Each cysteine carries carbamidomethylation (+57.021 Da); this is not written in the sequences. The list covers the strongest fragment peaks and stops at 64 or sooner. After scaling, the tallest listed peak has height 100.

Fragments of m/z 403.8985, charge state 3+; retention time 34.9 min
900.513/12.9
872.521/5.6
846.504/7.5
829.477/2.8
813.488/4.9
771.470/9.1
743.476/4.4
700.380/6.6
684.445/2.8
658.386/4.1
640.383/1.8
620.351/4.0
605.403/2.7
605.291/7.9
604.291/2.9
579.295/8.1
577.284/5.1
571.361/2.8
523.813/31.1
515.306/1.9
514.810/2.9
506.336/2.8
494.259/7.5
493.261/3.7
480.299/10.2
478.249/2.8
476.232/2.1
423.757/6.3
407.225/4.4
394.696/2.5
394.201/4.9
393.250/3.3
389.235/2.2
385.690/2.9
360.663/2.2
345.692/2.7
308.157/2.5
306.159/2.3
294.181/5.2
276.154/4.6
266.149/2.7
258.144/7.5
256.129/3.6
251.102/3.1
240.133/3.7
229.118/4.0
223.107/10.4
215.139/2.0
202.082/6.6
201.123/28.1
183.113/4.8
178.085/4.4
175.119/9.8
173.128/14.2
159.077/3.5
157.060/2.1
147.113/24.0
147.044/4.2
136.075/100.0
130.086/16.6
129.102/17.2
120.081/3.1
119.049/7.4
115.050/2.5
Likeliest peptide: YSISRLTLEK [0.99]
Modifications: none | Measured neutral mass: 1208.674 Da | Order taken from the database: S4-T7
Fragment matches:
y1-H2O 129.102
y1-NH3 130.086
immonium Y 136.075
y1 147.113
internal SI-CO 173.128
internal SI-H2O 183.113
internal SI 201.123
internal LT 215.139
a2 223.107
b2 251.102
y2-H2O 258.144
y2 276.154
y3 389.235
y7(2+) 423.757
y8(2+) 480.299
y9-H2O(2+) 514.810
y9-NH3(2+) 515.306
y9(2+) 523.813
y7-NH3 829.477
y7 846.504

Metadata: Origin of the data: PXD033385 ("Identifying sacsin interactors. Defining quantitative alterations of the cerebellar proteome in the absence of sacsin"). Species in the dataset: Homo sapiens and Mus musculus. Sample conditions: strain: C57BL/6; material: cerebellum; genotype: wild type; extract: whole tissue lysate (8 M urea); method: Orbitrap Exploris 480. enzyme=trypsin. The experiment used HCD for fragmentation.